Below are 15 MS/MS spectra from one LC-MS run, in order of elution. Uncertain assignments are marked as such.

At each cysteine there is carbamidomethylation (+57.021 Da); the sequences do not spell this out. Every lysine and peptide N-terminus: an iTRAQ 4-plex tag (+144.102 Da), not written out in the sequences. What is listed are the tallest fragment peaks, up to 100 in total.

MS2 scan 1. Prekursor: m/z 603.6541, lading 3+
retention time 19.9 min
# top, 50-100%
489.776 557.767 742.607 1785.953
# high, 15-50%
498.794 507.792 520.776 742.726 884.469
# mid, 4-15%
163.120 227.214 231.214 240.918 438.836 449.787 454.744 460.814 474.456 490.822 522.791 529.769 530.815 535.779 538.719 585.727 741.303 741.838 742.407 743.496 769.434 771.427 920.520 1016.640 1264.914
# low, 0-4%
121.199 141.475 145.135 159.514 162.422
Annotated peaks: 489.776 is b6 2+, 529.769 is y8 2+
Call: MKMAEVGYFDGK at M+1 25%; anything else 75%
Neutral mass: 1807.940 Da (M+1 peak)

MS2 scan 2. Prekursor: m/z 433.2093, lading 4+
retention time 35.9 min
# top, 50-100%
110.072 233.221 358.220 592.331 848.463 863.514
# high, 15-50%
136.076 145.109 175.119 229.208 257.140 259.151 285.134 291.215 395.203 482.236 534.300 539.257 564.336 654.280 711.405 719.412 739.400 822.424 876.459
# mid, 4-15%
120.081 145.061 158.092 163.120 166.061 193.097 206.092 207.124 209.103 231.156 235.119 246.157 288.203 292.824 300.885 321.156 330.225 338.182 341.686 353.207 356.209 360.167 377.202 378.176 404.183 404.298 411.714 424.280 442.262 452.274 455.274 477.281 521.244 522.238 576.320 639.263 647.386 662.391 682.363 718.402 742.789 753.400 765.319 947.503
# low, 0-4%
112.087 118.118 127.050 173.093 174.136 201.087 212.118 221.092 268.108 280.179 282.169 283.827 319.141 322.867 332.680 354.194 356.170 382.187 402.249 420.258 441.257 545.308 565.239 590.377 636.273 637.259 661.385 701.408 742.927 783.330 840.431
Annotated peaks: 110.072 is immonium H, 112.087 is immonium R-NH3, 120.081 is immonium F, 127.050 is int. GS-H2O, 136.076 is immonium Y, 145.061 is int. GS, 145.109 is cleaved tag, 158.092 is y1-NH3, 173.093 is int. AQ[Deamidated]-CO, 175.119 is y1, 193.097 is int. GY-CO, 201.087 is int. AQ[Deamidated], 207.124 is int. PH-CO, 209.103 is int. HA, 221.092 is int. GY, 231.156 is a1, 235.119 is int. PH, 257.140 is int. HF-CO, 259.151 is b1, 285.134 is int. HF, 292.824 is b6 3+, 321.156 is y2-NH3, 330.225 is a2, 338.182 is y2, 356.170 is int. FHA, 358.220 is b2, 378.176 is y3-NH3, 382.187 is int. PHF, 395.203 is y3, 455.274 is b3, 482.236 is y4, 521.244 is y5-H2O, 539.257 is y5, 564.336 is a4, 592.331 is b4, 636.273 is y6-H2O, 637.259 is y6-NH3, 654.280 is y6, 711.405 is a5, 739.400 is b5, 765.319 is y7-H2O, 783.330 is y7, 848.463 is a6, 876.459 is b6, 947.503 is b7
Call: NVPHFHAQ[Deamidated]DGSGYR 90%
Bonds covered: 13 of 13
Neutral mass: 1728.808 Da

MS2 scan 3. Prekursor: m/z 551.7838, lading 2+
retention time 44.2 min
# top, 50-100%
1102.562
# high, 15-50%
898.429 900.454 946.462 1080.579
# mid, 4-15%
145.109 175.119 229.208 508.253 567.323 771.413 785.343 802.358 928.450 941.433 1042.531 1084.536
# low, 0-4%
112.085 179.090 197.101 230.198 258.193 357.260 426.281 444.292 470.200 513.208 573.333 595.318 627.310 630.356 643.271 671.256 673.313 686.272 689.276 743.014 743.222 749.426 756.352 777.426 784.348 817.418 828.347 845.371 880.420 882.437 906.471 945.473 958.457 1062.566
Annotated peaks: 112.085 is immonium R-NH3, 145.109 is cleaved tag, 175.119 is y1, 230.198 is a1, 258.193 is b1, 357.260 is b2, 426.281 is b3-H2O, 444.292 is b3, 513.208 is y4-NH3, 573.333 is b4, 630.356 is b5, 749.426 is a6, 777.426 is b6, 828.347 is y7-NH3, 845.371 is y7, 900.454 is a7, 928.450 is b7, 1102.562 is parent
Call: LVSEGFER plus a sodium ion in place of a proton (+21.982 Da), site not determined 40%; anything else 60%
Neutral mass: 1101.553 Da

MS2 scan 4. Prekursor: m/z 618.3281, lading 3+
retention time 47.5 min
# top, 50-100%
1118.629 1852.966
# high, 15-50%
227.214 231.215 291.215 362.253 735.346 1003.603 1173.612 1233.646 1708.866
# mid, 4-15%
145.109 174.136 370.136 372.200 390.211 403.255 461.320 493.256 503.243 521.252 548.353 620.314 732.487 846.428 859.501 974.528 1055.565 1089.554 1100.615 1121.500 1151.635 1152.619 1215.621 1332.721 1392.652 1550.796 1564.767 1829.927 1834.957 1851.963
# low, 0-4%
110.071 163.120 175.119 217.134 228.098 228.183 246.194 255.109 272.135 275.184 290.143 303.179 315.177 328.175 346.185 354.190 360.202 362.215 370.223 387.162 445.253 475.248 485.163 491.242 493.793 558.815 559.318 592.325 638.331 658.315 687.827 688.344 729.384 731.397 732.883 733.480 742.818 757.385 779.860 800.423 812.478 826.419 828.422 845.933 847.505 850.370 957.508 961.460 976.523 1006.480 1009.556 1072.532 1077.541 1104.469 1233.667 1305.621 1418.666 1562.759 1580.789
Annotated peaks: 145.109 is cleaved tag, 174.136 is a1, 272.135 is int. DR, 275.184 is a2, 291.215 is y1, 303.179 is b2, 362.215 is a3, 362.253 is y2, 372.200 is b3-H2O, 387.162 is int. N[Deamidated]DR, 390.211 is b3, 461.320 is y3, 493.256 is a4, 493.793 is y8-NH3 2+, 503.243 is b4-H2O, 521.252 is b4, 548.353 is y4, 592.325 is a5, 620.314 is b5, 687.827 is b12-H2O 2+, 735.346 is b6, 826.419 is y14 2+, 847.505 is y7, 850.370 is b7, 1003.603 is y8, 1006.480 is b8, 1100.615 is y9-H2O, 1104.469 is b9-NH3, 1118.629 is y9, 1121.500 is b9, 1233.646 is y10, 1305.621 is b11, 1332.721 is y11, 1392.652 is b12, 1550.796 is y13, 1562.759 is b14, 1852.966 is parent
Call: GTSMVN[Deamidated]DRDLASVAK 99%
Bonds covered: 13 of 14
Neutral mass: 1851.962 Da

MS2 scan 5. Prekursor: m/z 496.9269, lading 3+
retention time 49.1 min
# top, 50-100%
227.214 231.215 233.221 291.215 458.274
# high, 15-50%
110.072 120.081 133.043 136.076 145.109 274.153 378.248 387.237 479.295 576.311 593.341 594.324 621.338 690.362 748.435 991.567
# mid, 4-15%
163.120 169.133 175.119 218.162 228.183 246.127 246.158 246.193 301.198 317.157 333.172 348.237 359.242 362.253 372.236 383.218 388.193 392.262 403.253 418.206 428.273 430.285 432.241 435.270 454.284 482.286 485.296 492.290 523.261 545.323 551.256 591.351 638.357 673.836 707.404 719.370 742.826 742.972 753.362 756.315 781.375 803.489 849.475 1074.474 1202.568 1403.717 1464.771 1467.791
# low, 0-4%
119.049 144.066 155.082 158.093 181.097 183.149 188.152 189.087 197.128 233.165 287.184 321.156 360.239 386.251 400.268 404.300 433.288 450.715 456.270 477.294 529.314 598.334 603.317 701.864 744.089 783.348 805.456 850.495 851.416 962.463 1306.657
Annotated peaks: 133.043 is immonium C(cam), 136.076 is immonium Y, 145.109 is cleaved tag, 246.158 is a1, 274.153 is b1, 291.215 is y1, 359.242 is a2, 360.239 is y2-H2O, 378.248 is y2, 387.237 is b2, 458.274 is b3, 479.295 is y3, 576.311 is y4-H2O, 593.341 is a4, 594.324 is y4, 621.338 is b4, 707.404 is y5, 781.375 is b5
Call: EIAYCIDTSK at M+1 99%
Bonds covered: 9 of 9
Neutral mass: 1487.759 Da (M+1 peak)

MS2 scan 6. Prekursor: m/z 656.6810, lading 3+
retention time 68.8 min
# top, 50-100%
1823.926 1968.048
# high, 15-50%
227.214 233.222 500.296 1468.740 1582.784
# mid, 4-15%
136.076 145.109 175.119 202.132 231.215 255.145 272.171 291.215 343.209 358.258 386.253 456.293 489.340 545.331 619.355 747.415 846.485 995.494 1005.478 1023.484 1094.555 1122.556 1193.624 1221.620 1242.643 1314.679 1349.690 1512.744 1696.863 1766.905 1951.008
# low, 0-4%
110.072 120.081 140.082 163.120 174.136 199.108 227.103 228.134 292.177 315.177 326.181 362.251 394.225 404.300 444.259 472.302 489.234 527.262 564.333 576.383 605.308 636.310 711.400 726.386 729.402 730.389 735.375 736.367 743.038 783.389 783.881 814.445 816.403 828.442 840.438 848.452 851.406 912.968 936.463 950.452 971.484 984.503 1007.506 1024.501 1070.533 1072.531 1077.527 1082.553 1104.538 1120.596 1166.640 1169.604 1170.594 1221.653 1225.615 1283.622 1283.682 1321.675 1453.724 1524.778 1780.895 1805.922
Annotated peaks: nothing assigned
Call: no reliable match
Neutral mass: 1967.021 Da

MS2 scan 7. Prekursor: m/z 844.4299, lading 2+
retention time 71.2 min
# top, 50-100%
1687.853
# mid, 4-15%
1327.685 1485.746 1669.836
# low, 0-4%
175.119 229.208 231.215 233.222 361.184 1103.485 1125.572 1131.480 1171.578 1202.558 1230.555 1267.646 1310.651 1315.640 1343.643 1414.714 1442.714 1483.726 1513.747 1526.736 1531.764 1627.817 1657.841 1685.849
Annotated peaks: nothing assigned
Call: none found
Neutral mass: 1686.845 Da

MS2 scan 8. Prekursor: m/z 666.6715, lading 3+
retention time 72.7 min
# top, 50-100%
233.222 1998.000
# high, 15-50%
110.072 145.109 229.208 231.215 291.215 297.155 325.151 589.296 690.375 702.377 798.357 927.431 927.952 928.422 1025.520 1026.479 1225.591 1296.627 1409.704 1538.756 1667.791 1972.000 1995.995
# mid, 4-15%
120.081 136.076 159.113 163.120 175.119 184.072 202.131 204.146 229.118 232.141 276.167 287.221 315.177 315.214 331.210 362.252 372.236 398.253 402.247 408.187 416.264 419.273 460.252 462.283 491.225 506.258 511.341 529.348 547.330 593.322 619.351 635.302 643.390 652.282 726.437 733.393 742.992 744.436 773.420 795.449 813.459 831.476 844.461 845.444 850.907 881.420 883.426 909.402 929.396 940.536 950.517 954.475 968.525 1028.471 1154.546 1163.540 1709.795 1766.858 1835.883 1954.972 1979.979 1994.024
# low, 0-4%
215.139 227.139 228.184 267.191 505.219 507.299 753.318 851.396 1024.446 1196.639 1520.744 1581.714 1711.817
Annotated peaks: nothing assigned
Call: none found
Neutral mass: 1996.993 Da

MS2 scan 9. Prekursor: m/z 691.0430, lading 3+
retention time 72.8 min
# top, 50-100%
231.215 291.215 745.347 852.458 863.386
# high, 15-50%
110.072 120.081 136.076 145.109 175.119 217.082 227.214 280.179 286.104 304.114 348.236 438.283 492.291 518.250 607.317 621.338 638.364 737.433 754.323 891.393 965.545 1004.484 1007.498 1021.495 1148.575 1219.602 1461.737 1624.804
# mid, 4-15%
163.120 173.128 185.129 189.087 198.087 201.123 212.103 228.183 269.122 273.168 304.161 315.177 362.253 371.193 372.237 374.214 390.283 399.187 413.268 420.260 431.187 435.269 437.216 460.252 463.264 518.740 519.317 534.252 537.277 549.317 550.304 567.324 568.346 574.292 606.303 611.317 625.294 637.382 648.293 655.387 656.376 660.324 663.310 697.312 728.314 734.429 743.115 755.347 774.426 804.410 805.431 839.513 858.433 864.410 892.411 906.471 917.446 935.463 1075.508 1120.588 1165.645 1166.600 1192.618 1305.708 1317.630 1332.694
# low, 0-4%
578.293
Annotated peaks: 120.081 is immonium F, 136.076 is immonium Y, 145.109 is cleaved tag, 273.168 is b1, 291.215 is y1, 304.161 is y5 2+, 348.236 is y2, 372.237 is b2, 435.269 is y3, 492.291 is y4, 607.317 is y5, 637.382 is b5-H2O, 638.364 is b5-NH3, 655.387 is b5, 839.513 is b7, 917.446 is y7
Call: QVPVSLANTVYFN[Deamidated]GSGK at M+1 90%
Bonds covered: 10 of 16
Neutral mass: 2070.107 Da (M+1 peak)

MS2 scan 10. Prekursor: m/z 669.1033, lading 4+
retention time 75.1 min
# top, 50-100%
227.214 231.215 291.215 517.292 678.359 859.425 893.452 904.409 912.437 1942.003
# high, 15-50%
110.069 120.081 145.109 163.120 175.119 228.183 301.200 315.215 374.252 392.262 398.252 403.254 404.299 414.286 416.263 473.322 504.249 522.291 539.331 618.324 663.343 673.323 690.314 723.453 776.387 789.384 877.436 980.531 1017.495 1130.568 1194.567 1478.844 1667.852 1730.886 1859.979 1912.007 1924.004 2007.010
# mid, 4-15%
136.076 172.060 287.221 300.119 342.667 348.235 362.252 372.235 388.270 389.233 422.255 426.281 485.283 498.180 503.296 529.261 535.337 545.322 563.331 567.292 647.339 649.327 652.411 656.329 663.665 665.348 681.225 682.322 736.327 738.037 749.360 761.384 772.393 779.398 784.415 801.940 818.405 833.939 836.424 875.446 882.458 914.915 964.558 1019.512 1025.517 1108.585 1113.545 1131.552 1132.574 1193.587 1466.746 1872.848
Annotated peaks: 120.081 is immonium F, 145.109 is cleaved tag, 287.221 is a2, 291.215 is y1, 315.215 is b2, 374.252 is y2-CH4SO, 388.270 is a3, 398.252 is b3-H2O, 416.263 is b3, 473.322 is int. SLK, 503.296 is y3-CH4SO, 535.337 is a4, 545.322 is b4-H2O, 563.331 is b4, 567.292 is y3, 618.324 is y4-CH4SO, 678.359 is b5, 682.322 is y4, 749.360 is y5-CH4SO, 761.384 is b6-H2O, 779.398 is b6, 801.940 is y12-CH4SO 2+, 818.405 is b7-H2O, 833.939 is y12 2+, 836.424 is b7, 875.446 is b8-H2O, 893.452 is b8, 1130.568 is y9-CH4SO, 1194.567 is y9, 1466.746 is y10, 1478.844 is b12
Call: GITFDTGGISLKPGLNMDEM[Oxidation]K at M+1 90%; GITFDTGGISLKPGLNM[Oxidation]DEMK at M+1 5%
Positional isomers that this scan does not fully resolve.
Bonds covered: 13 of 20
Neutral mass: 2672.384 Da (M+1 peak)

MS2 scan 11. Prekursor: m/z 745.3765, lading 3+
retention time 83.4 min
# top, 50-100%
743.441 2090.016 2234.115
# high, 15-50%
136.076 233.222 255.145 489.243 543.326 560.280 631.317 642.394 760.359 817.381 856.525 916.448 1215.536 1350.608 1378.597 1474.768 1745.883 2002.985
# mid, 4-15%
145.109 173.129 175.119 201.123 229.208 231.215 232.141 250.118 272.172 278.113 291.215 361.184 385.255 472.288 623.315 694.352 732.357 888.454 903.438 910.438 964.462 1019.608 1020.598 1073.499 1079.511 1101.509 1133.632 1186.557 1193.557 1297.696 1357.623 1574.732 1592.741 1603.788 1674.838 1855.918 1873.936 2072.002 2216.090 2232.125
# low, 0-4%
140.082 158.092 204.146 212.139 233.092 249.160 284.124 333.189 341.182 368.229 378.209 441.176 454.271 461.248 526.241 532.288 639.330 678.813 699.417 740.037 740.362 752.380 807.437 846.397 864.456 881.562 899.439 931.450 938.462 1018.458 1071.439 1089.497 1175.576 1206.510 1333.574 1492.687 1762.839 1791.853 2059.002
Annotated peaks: nothing assigned
Call: not identified
Neutral mass: 2233.108 Da

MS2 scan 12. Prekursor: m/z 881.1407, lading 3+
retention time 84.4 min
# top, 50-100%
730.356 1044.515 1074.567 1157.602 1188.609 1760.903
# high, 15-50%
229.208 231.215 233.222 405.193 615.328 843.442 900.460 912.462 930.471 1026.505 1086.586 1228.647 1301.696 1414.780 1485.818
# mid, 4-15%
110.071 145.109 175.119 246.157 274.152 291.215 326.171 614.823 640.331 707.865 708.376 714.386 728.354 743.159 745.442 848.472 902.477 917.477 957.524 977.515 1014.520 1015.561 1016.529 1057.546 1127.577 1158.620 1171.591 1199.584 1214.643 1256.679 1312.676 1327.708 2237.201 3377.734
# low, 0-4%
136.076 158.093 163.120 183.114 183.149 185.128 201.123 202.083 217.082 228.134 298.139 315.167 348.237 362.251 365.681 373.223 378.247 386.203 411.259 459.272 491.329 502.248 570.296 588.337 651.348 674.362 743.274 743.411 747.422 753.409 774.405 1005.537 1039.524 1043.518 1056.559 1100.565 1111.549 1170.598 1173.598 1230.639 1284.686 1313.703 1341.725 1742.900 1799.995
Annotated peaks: 145.109 is cleaved tag, 158.093 is y1-NH3, 175.119 is y1, 373.223 is b4 2+, 570.296 is b8-H2O 2+, 588.337 is y6, 745.442 is b4, 774.405 is y8, 902.477 is y9, 957.524 is b6, 1015.561 is y10, 1086.586 is b7, 1157.602 is b8, 1214.643 is y13, 1256.679 is b9, 1313.703 is y14, 1327.708 is b10
Call: KDVNPDEAVAVGAAIQGEVLSGGR at M+1 90%
Bonds covered: 12 of 23
Neutral mass: 2640.400 Da (M+1 peak)

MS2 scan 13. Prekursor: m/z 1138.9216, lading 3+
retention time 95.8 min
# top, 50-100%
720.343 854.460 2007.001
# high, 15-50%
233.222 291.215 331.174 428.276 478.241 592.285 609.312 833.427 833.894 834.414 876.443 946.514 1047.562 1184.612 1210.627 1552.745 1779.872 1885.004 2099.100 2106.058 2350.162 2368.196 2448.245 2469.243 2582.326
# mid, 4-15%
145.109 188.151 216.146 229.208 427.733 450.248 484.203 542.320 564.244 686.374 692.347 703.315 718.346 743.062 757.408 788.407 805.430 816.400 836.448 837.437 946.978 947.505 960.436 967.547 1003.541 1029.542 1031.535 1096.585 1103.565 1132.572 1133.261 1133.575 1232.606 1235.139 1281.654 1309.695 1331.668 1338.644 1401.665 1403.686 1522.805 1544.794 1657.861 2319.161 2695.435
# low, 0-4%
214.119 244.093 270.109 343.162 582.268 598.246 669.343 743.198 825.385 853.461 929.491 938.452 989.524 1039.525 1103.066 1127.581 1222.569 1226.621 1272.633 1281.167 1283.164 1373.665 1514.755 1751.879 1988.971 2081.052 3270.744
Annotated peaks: 145.109 is cleaved tag, 188.151 is a1, 214.119 is int. NV, 216.146 is b1, 244.093 is int. NE, 291.215 is y1, 331.174 is b2, 343.162 is int. VNE, 427.733 is y7 2+, 428.276 is y2, 450.248 is a3, 478.241 is b3, 542.320 is y3, 592.285 is b4, 669.343 is y5-NH3, 686.374 is y5, 692.347 is a5, 703.315 is b5-NH3, 720.343 is b5, 757.408 is y6, 805.430 is a6, 816.400 is b6-NH3, 833.427 is b6, 836.448 is y7-H2O, 837.437 is y7-NH3, 854.460 is y7, 929.491 is b7-NH3, 946.514 is b7, 967.547 is y8, 989.524 is y18 2+, 1029.542 is b8-H2O, 1047.562 is b8, 1096.585 is y9, 1127.581 is b9-NH3, 1133.261 is parent-NH3 3+, 1184.612 is y22 2+, 1210.627 is y10, 1226.621 is y23-NH3 2+, 1235.139 is y23 2+, 1283.164 is y24-NH3 2+, 1309.695 is y11, 1338.644 is b11, 1522.805 is y13, 1552.745 is b13, 1751.879 is a16, 1779.872 is b16, 1988.971 is b18-H2O, 2007.001 is b18, 2106.058 is b19, 2319.161 is b21, 2350.162 is y22-H2O, 2368.196 is y22, 2448.245 is b22, 2469.243 is y23, 2582.326 is y24, 2695.435 is y25
Call: ADFNQILTPGDVDGGIINVVNEIPAGSNHK + a sodium ion in place of a proton (+21.982 Da) (site open) 90%
Neutral mass: 3413.743 Da

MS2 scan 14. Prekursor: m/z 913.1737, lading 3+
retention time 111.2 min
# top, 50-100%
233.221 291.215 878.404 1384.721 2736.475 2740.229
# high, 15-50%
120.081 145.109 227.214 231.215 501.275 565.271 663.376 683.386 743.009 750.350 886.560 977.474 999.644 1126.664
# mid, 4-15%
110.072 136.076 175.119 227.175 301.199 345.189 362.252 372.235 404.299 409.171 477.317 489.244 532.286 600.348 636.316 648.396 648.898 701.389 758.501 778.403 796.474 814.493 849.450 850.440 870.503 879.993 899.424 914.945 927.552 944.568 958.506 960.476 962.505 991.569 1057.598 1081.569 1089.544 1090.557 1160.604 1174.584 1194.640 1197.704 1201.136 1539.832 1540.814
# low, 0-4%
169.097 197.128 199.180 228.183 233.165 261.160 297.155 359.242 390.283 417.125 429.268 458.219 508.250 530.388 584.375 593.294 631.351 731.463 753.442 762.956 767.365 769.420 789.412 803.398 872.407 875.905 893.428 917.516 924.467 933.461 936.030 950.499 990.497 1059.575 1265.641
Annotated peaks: 120.081 is immonium F, 145.109 is cleaved tag, 291.215 is y1, 301.199 is b2, 362.252 is y2, 372.235 is b3, 501.275 is b4, 532.286 is y9-H2O 2+, 600.348 is b5, 683.386 is b6-H2O, 701.389 is b6, 731.463 is y5, 796.474 is b7-H2O, 814.493 is b7, 850.440 is y6-H2O, 927.552 is b8, 962.505 is y17 2+, 1081.569 is y9, 1194.640 is y10, 1539.832 is y13
Call: VGAEVTILEAAPTFLAAADQQIAK with a sodium ion in place of a proton (+21.982 Da) (unlocalised) 90%
Neutral mass: 2736.499 Da

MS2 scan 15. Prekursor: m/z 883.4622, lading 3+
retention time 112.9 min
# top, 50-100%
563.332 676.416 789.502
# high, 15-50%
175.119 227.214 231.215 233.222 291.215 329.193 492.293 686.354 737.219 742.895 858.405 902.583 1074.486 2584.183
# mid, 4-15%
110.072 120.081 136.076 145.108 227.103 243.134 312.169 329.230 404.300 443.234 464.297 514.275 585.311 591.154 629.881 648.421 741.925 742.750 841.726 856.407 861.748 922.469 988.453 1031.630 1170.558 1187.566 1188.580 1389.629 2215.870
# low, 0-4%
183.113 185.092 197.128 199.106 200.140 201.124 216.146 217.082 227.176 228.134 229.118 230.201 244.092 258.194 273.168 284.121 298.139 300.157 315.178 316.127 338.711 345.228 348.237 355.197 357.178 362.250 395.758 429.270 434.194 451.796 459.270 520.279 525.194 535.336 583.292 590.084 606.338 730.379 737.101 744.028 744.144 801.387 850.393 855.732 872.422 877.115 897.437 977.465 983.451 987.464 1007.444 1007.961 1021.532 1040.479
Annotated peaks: 136.076 is immonium Y, 145.108 is cleaved tag, 175.119 is y1, 183.113 is int. IS-H2O, 200.140 is int. NI-CO, 201.124 is int. IS, 217.082 is int. SE, 227.176 is int. II, 228.134 is int. NI, 229.118 is int. DI, 230.201 is a1, 243.134 is int. LE, 244.092 is int. EN, 258.194 is b1, 312.169 is y3-NH3, 329.193 is y3, 329.230 is b2, 357.178 is int. LEN, 443.234 is y4, 464.297 is a3, 492.293 is b3, 514.275 is y5, 535.336 is a4, 563.332 is b4, 585.311 is y6, 648.421 is a5, 676.416 is b5, 686.354 is y7, 789.502 is b6, 801.387 is y8, 858.405 is y9, 877.115 is parent-H2O 3+, 902.583 is b7, 987.464 is y10, 1031.630 is b8, 1074.486 is y11, 1187.566 is y12, 1188.580 is y12 iso1, 1389.629 is y14
Call: LAYAIILENISDISEGDTAANPGR at M+1 99%
Bonds covered: 20 of 23
Neutral mass: 2647.365 Da (M+1 peak)

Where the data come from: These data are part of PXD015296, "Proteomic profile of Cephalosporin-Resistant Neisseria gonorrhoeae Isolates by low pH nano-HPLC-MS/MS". Sample source (organism): Neisseria gonorrhoeae. Sample conditions: material: cells; medium: GC agar; time: 20 h growth; extract: whole-cell lysate, tryptic peptides; itraq channels: reference strain ATCC 49226 (114) and three cephalosporin-resistant clinical isolates (115, 116, 117). For digestion, trypsin was used. The experiment used Q Exactive as its mass spectrometer.